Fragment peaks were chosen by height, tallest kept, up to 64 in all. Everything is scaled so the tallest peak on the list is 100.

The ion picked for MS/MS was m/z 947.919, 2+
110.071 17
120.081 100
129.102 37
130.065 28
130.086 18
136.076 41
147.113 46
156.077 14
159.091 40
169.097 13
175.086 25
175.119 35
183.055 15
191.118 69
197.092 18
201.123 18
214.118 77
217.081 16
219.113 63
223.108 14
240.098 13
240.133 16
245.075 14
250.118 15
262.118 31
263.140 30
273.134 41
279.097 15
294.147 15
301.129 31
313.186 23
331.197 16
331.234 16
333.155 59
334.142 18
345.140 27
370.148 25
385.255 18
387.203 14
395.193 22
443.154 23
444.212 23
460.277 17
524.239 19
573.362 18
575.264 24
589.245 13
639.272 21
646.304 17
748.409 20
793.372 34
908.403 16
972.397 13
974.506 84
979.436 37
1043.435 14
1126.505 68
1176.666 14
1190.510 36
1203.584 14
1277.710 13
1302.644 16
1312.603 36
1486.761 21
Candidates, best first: {"AFNWSVFADFADETM[Oxidation]K": 0.99}
PTMs: oxidation on M15 | Molecular formula: C87H119N19O27S | Calculated mass: 1893.8244 Da | Cleavages seen: 10 of 15 | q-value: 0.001 | Source protein: Ran-specific GTPase-activating protein (LOC118275133, A0A2H1WVM0) | Location: 119-134 | Species: Spodoptera frugiperda | Observed mass: 1893.823 Da
Explained peaks:
120.081: F immonium
129.102: y1-H2O+
130.086: y1-NH3+
147.113: y1+
159.091: W immonium
191.118: a2+
219.113: b2+
294.147: y2+
331.197: y3-CH4SO+
333.155: b3+
334.142: internal-FAD
395.193: y3+
524.239: y4+
575.264: y5-CH4SO+
589.245: b5-NH3+
639.272: y5+
646.304: y6-CH4SO+
793.372: y7-CH4SO+
908.403: y8-CH4SO+
972.397: y8+
979.436: y9-CH4SO+
1043.435: y9+
1126.505: y10-CH4SO+
1190.510: y10+
1312.603: y12-CH4SO+

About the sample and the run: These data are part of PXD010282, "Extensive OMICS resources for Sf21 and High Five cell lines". Species listed for the study: Spodoptera frugiperda and Trichoplusia ni. Conditions of this sample: strain: Sf21; material: cells; extract: tryptic peptides, high pH reversed-phase prefractionated; method: MaxQuant Andromeda peak list, HCD FTMS. The proteins underwent trypsin digestion. The peak lists were processed by MaxQuant, which moves fragments of known charge to their 1+ m/z.